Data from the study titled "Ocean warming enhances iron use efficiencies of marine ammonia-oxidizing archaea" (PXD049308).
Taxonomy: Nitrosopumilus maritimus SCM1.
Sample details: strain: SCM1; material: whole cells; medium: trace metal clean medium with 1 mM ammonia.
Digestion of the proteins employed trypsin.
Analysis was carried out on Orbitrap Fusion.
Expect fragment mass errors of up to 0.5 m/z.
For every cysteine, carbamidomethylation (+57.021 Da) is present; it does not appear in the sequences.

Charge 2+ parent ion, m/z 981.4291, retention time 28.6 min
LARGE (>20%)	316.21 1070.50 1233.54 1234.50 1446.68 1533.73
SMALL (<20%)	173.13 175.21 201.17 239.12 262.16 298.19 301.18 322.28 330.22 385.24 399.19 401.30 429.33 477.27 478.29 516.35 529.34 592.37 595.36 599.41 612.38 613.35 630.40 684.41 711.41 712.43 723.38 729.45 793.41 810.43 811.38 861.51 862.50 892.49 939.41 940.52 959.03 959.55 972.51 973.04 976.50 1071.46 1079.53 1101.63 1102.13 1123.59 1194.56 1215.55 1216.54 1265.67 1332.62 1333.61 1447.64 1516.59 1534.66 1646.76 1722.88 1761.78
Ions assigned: 262.16: y2 | 477.27: y4 | 592.37: y5 | 723.38: y6 | 810.43: y7 | 939.41: y8 | 1070.50: y9 | 1233.54: y10 | 1332.62: y11 | 1446.68: y12 | 1533.73: y13 | 1646.76: y14 | 1761.78: y15 | 201.17: b2 | 316.21: b3 | 429.33: b4 | 516.35: b5 | 630.40: b6 | 729.45: b7 | 892.49: b8 | 793.41: y7-NH3 | 1215.55: y10-H2O | 1516.59: y13-NH3 | 298.19: b3-H2O | 612.38: b6-H2O | 613.35: b6-NH3 | 711.41: b7-H2O | 712.43: b7-NH3 | 173.13: a2 | 401.30: a4 | 972.51: p-H2O^2 | 478.29: y4+i | 811.38: y7+i | 940.52: y8+i | 1071.46: y9+i | 1234.50: y10+i | 1333.61: y11+i | 1447.64: y12+i | 1534.66: y13+i
ID: VTDLSNVYMESMDNTDK
Confidence: very strong
Chemical formula: C80H128N20O33S2
Precursor mass error: +2.2 ppm
Share of listed intensity explained: 78%
Cleavages seen: 13 of 16
Protein's organism: Nitrosopumilus maritimus
Order taken from the database: V1-T2, N14-T15, D16-K17